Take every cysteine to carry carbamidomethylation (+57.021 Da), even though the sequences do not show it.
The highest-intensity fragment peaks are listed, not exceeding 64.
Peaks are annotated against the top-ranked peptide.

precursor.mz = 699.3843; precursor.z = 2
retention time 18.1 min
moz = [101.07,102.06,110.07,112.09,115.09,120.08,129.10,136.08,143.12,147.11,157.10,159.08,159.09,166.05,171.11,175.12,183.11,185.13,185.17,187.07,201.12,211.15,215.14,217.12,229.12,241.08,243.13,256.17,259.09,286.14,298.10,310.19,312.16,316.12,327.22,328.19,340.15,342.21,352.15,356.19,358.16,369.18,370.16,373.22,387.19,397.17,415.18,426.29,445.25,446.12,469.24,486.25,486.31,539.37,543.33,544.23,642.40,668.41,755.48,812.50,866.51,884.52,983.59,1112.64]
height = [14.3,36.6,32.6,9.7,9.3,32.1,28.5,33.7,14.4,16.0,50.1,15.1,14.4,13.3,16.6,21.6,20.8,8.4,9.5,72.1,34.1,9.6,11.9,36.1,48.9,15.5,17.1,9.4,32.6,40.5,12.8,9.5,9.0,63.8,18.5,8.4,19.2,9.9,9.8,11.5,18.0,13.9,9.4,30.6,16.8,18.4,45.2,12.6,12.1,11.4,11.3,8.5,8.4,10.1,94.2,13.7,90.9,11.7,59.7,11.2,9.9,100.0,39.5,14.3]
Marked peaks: 217.12 = y2 +PT, 373.22 = y3 +R, 486.31 = y4 +I, 543.33 = y5 +G, 642.40 = y6 +V, 755.48 = y7 +I, 884.52 = y8 +E, 983.59 = y9 +V, 1112.64 = y10 +E, 157.10 = b2 +VG, 286.14 = b3 +E, 415.18 = b4 +E, 102.06 = y1-H2O, 356.19 = y3-NH3, 866.51 = y8-H2O, 397.17 = b4-H2O, 129.10 = a2, 387.19 = a4, 143.12 = internal GI-CO, 159.08 = internal GE-CO, 171.11 = internal GI, 187.07 = internal GE, 201.12 = internal EV-CO, 215.14 = internal EI-CO, 229.12 = internal EV, 241.08 = internal EE-H2O, 243.13 = internal EI, 259.09 = internal EE, 298.10 = internal GEE-H2O, 316.12 = internal GEE, 327.22 = internal GIR, 340.15 = internal EEV-H2O, 342.21 = internal VEI, 358.16 = internal EEV, 426.29 = internal VGIR, 112.09 = immonium R-NH3
Assignment: VGEEVEIVGIRPT
Estimated confidence: 99%
Mods: none | Chemical formula: C61H104N16O21 | Calculated mass: 1396.7562 Da | Precursor mass error: -1.5 ppm | Precursor neutral mass: 1396.754 Da | Residues the ladder does not order: V1-G2, P12-T13

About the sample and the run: Enzyme: trypsin. The instrument was Q Exactive, and the fragmentation method was HCD.